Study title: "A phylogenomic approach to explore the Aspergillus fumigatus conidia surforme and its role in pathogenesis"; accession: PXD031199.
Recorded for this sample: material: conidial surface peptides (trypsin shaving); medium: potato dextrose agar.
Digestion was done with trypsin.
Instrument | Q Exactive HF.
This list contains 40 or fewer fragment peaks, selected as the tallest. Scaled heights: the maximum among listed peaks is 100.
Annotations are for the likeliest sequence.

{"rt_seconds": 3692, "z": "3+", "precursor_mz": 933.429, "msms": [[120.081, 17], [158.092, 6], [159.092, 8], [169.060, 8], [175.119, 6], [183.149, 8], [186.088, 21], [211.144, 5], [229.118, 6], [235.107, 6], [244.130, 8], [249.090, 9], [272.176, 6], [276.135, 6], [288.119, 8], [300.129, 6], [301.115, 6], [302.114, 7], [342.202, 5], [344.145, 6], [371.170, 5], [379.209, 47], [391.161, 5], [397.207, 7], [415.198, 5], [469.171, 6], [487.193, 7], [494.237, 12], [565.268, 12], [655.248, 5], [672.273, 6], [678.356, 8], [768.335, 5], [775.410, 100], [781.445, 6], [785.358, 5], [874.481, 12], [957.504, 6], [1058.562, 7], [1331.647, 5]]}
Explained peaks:
175.119: y1 +R
379.209: y3 +FG
494.237: y4 +D
565.268: y5 +A
678.356: y6 +L
775.410: y7 +P
874.481: y8 +V
186.088: b2 +GQ
300.129: b3 +N
371.170: b4 +A
672.273: b6 +DW
785.358: b7 +I
1058.562: y10-CH4SO
169.060: b2-NH3
469.171: b5-NH3
655.248: b6-NH3
768.335: b7-NH3
158.092: a2
183.149: int(PL-CO)
211.144: int(PL)
229.118: int(VE)
249.090: int(TM[+15.9949])
276.135: int(FQ)
288.119: int(GET)
301.115: int(NAD)
302.114: int(DW)
342.202: int(IVE)
344.145: int(VED)
391.161: int(DFQ)
397.207: int(PLAD)
415.198: int(DWI)
487.193: int(NADW)
120.081: Imm-F
159.092: Imm-W
Peptide candidates: {"GQNADWIVEDFQSGETM[+15.9949]VPLADFGR": 0.99}
Modifications: oxidation on M17
Formula: C122H180N32O42S
Calculated monoisotopic mass: 2797.2654 Da
Bond coverage: 12 of 24
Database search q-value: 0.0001
Termini: one end was not made by the enzyme